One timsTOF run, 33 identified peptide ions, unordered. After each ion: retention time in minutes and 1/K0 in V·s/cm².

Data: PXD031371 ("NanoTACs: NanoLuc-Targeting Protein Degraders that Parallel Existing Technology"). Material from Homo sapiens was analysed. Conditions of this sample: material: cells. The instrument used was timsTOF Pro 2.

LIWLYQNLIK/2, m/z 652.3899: 102.1 min, 1/K0 0.947
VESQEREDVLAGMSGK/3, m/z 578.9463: 51.6 min, 1/K0 0.802
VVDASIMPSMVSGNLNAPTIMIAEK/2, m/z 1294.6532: 104.0 min, 1/K0 1.365
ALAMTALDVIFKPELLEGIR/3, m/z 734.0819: 112.8 min, 1/K0 0.884
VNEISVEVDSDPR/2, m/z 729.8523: 59.4 min, 1/K0 0.997
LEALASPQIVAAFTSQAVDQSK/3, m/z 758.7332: 103.3 min, 1/K0 1.016
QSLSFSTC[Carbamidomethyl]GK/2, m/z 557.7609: 45.8 min, 1/K0 0.850
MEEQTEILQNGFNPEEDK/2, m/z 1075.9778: 79.2 min, 1/K0 1.158
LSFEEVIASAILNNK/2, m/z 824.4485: 111.8 min, 1/K0 1.059
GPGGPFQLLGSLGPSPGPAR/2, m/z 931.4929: 100.1 min, 1/K0 1.115
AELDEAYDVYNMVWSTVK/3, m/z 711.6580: 111.3 min, 1/K0 0.940
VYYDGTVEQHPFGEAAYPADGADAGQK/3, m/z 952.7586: 73.5 min, 1/K0 1.030
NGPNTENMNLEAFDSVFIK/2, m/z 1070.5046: 102.7 min, 1/K0 1.174
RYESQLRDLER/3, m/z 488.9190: 42.4 min, 1/K0 0.771
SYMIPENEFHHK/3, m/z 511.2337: 50.2 min, 1/K0 0.767
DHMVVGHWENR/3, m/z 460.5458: 41.8 min, 1/K0 0.748
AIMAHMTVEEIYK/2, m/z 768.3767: 71.0 min, 1/K0 1.037
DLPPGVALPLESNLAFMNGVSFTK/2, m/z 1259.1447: 113.0 min, 1/K0 1.280
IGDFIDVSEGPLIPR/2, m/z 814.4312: 99.0 min, 1/K0 1.042
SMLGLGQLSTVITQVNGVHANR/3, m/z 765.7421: 99.2 min, 1/K0 0.993
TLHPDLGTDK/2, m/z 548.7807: 37.5 min, 1/K0 0.871
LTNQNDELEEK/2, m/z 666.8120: 36.9 min, 1/K0 0.944
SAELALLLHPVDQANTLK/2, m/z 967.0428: 91.0 min, 1/K0 1.216
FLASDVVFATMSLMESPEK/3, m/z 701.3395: 115.8 min, 1/K0 0.944
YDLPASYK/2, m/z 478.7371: 53.3 min, 1/K0 0.793
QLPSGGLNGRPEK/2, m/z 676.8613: 38.0 min, 1/K0 0.982
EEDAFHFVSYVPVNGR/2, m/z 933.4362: 87.6 min, 1/K0 1.092
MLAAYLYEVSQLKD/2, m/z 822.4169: 99.2 min, 1/K0 1.049
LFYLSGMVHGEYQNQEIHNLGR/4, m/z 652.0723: 86.1 min, 1/K0 0.934
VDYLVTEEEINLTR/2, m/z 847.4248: 90.6 min, 1/K0 1.066
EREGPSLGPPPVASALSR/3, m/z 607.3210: 69.9 min, 1/K0 0.806
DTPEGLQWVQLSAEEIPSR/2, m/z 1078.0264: 102.0 min, 1/K0 1.174
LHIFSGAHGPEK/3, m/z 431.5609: 40.5 min, 1/K0 0.762